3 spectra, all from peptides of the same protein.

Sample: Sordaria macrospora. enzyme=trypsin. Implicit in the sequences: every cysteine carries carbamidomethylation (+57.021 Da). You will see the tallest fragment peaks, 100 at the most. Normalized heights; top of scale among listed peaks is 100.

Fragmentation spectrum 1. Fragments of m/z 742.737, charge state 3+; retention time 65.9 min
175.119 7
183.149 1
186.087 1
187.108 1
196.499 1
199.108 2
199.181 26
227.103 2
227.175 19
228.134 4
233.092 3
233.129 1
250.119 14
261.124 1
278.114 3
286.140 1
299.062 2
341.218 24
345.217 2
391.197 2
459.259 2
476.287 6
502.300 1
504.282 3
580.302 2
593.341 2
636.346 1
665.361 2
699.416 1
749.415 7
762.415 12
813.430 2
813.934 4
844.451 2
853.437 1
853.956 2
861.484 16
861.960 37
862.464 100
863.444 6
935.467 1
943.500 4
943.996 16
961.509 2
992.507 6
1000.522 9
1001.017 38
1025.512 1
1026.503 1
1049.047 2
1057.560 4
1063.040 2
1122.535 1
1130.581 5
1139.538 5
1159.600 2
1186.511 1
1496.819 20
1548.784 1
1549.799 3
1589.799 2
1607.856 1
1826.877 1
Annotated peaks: 175.119 [y1], 199.108 [PE-CO internal], 199.181 [a2], 227.103 [PE internal], 227.175 [b2], 228.134 [LN internal], 233.129 [YP-CO internal], 250.119 [NY-CO internal], 261.124 [YP internal], 278.114 [NY internal], 341.218 [b3], 391.197 [LNY internal], 459.259 [VPYV internal], 476.287 [a4], 502.300 [y4], 504.282 [b4], 593.341 [PEPLR internal], 636.346 [PLRGPD internal], 665.361 [y5], 762.415 [y6], 813.430 [y14^2], 844.451 [y7-NH3], 853.956 [b15-H2O^2], 861.484 [y7], 861.960 [y15^2], 943.500 [y16^2], 1000.522 [y17^2], 1130.581 [y10], 1496.819 [y13], 1607.856 [y14-H2O]
Top candidate: LLNYPEPLRGPDVPYVVER
Assignment confidence: 99%
Not ruled out: none

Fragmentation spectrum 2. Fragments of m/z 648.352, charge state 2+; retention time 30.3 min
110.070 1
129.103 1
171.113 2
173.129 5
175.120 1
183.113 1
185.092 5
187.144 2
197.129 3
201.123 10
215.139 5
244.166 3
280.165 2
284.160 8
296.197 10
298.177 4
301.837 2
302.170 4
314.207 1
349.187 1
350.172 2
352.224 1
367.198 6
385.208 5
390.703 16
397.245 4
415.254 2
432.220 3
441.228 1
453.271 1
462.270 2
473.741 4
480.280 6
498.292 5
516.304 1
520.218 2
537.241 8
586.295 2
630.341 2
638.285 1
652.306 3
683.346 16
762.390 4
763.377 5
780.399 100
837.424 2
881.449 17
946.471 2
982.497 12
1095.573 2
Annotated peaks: 129.103 [y1-H2O], 173.129 [a2], 183.113 [b2-H2O], 187.144 [LT-CO internal], 197.129 [LT-H2O internal], 201.123 [b2], 215.139 [LT internal], 244.166 [y2], 284.160 [SLT-H2O internal], 296.197 [b3-H2O], 302.170 [SLT internal], 314.207 [b3], 390.703 [y8^2], 397.245 [b4-H2O], 415.254 [b4], 432.220 [y9-H2O^2], 441.228 [y9^2], 498.292 [b5-H2O], 516.304 [b5], 537.241 [PPNGGN internal], 586.295 [y6], 683.346 [y7], 763.377 [y8-NH3], 780.399 [y8], 881.449 [y9], 982.497 [y10], 1095.573 [y11]
Top candidate: LSLTTPPNGGNPK
Assignment confidence: 99%
Not ruled out: none

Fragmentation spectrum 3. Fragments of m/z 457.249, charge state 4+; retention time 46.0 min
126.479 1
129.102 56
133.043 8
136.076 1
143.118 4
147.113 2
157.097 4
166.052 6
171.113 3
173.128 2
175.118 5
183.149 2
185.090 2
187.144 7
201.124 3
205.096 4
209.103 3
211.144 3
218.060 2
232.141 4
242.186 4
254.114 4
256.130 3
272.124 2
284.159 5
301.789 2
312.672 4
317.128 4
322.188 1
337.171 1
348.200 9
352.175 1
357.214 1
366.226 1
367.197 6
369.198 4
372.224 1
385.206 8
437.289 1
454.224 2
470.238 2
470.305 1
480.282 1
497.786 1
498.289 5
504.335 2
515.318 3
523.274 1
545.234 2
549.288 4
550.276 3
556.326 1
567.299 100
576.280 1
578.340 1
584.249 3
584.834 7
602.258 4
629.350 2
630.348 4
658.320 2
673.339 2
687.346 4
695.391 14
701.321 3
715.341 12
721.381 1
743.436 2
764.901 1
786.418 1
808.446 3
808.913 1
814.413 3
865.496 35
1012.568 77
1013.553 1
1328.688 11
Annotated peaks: 129.102 [GV-CO internal], 133.043 [immonium C(cam)], 143.118 [GL-CO internal], 157.097 [GV internal], 171.113 [GL internal], 173.128 [SL-CO internal], 175.118 [y1], 183.149 [a2], 185.090 [PS internal], 201.124 [SL internal], 205.096 [FG internal], 211.144 [b2], 218.060 [CG internal], 232.141 [y2], 242.186 [LK internal], 254.114 [PSS-H2O internal], 272.124 [PSS internal], 317.128 [CGV internal], 348.200 [y6^2], 352.175 [y3-NH3], 357.214 [a4], 367.197 [b4-H2O], 369.198 [y3], 385.206 [b4], 470.238 [y4], 480.282 [b5-H2O], 497.786 [y9-H2O^2], 498.289 [b5], 545.234 [PSSLC internal], 549.288 [y5-H2O], 550.276 [y5-NH3], 556.326 [y10^2], 567.299 [y5], 584.834 [y11^2], 602.258 [PSSLCG internal], 630.348 [b12^2], 658.320 [b6], 687.346 [a7], 695.391 [y6], 715.341 [b7], 721.381 [y13^2], 764.901 [y14^2], 786.418 [a8], 814.413 [b8], 865.496 [y8], 1012.568 [y9], 1328.688 [y12]
Top candidate: IPSSLCGVFGLKPTHGR
Assignment confidence: 99%
Not ruled out: none

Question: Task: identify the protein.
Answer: Amidase domain-containing protein (SMACR_00678, A0A8S9A025).

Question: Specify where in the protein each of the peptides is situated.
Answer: LLNYPEPLRGPDVPYVVER (10-28), IPSSLCGVFGLKPTHGR (308-324), LSLTTPPNGGNPK (372-384).

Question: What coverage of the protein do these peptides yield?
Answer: Sequence coverage: 49/620 residues, 8%.